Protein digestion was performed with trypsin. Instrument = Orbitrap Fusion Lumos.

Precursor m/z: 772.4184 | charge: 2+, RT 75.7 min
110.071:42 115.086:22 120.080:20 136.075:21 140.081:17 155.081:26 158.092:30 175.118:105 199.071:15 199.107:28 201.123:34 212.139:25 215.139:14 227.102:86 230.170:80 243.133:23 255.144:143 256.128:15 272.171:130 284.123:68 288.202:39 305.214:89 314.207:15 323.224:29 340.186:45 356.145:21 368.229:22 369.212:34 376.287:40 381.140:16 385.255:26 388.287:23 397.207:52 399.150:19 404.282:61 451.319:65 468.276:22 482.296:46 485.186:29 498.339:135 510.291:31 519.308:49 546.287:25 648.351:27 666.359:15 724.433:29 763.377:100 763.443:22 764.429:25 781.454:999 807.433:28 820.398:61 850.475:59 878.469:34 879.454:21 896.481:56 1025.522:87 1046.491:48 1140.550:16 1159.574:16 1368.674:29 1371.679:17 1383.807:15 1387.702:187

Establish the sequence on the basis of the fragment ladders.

Precursor at m/z 772.4184 and 2+, hence neutral mass 1542.822 Da.

y ladder (C-terminus first), start = water + proton (19.018):
y1 175.118: +156.100 = R
y2 272.171: +97.053 = P
y3 385.255: +113.084 = L/I
y4 498.339: +113.084 = L/I
y6 724.433: +226.094 = perhaps E + P (order unknown)
y7 781.454: +57.021 = G
y8 896.481: +115.027 = maybe D
y9 1025.522: +129.041 = E
y10 1140.550: +115.028 = D
Beyond the last y ion, up to the whole peptide (MH+): 403.28 = V with the terminal +304.21

Here is the b series, read from the N-terminus and starting from a proton (1.007):
b1 404.282: +403.275 = V with the terminal +304.21
b2 519.308: +115.026 = D
b3 648.351: +129.043 = E
b4 763.377: +115.026 = maybe D
b5 820.398: +57.021 = G
b7 1046.491: +226.093 = perhaps E + P (order unknown)
b8 1159.574: +113.083 = L/I
Step from the final b ion to the whole peptide (MH+ - H2O): 366.24 = an unresolved gap

Result: [+304.2071]-VDE<gap 115.026>G<gap 226.093>LLPR, incomplete where a mass is shown. L = Leu or Ile.

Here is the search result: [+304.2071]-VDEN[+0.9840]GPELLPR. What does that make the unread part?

The gap of 115.026 is N[+0.9840], calculated 115.027.
The gap of 226.093 is PE, calculated 226.095.
Calculated mass 1542.821 Da; observed 1542.822 Da.

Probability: 99%
Fragment ions: 155.08 = internal GP; 158.09 = y1-NH3; 175.12 = y1; 199.11 = internal PE-CO; 215.14 = internal EL-CO; 227.10 = internal PE; 243.13 = internal EL; 255.14 = y2-NH3; 272.17 = y2; 284.12 = internal GPE; 305.21 = whole tag; 340.19 = internal PEL; 368.23 = y3-NH3; 376.29 = a1; 385.26 = y3; 397.21 = internal GPEL; 399.15 = internal EN[+0.9840]GP; 404.28 = b1; 498.34 = y4; 519.31 = b2; 648.35 = b3; 724.43 = y6; 763.38 = b4; 763.44 = y7-H2O; 764.43 = y7-NH3; 781.45 = y7; 820.40 = b5; 878.47 = y8-H2O; 879.45 = y8-NH3; 896.48 = y8; 1025.52 = y9; 1046.49 = b7; 1140.55 = y10; 1159.57 = b8